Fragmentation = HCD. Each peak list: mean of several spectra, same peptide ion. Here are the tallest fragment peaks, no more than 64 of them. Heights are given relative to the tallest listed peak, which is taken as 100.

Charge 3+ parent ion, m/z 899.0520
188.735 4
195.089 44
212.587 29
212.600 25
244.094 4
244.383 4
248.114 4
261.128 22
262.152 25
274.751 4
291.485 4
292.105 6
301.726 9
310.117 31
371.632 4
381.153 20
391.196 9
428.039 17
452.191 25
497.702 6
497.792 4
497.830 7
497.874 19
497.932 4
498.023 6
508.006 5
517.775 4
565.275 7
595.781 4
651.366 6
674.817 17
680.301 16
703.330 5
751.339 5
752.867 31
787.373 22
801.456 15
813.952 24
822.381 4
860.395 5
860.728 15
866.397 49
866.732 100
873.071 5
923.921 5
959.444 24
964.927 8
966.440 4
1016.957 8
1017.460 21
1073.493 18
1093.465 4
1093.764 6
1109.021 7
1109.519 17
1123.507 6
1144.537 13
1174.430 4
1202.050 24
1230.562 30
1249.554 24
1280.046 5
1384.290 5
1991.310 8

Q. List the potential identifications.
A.
* HGDAALDAASDS(ph)VRPLTTNGC(cam)DESR 90%
* HGDAALDAAS(ph)DSVRPLTTNGC(cam)DESR 10%
The doubt is over which residue is modified.

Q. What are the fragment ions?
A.
195.089	b2
244.094	int GDA
262.152	y2
292.105	b3-H2O
310.117	b3
381.153	b4
391.196	y3
452.191	b5
565.275	b6
674.817	b14-H3PO4^2
680.301	b7
703.330	y12^2
751.339	b8
752.867	y13^2
787.373	y14-H3PO4^2
822.381	b9
866.397	p-H3PO4^3
866.732	p-H3PO4^3 isotope
923.921	y17-H3PO4^2
959.444	y18-H3PO4^2
1016.957	y19-H3PO4^2
1073.493	y20-H3PO4^2
1093.465	b12-H3PO4
1109.021	y21-H3PO4^2
1109.519	y21-H3PO4^2 isotope
1144.537	y22-H3PO4^2
1202.050	y23-H3PO4^2
1230.562	y24-H3PO4^2
1249.554	y11

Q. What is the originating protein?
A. Phosphohistidine phosphatase SixA (sixA, P76502), residues 8 to 32.

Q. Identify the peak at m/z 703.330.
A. For m/z 703.330, the assignment is y12^2: the last 12 residues (RPLTTNGCDESR), charge 2+.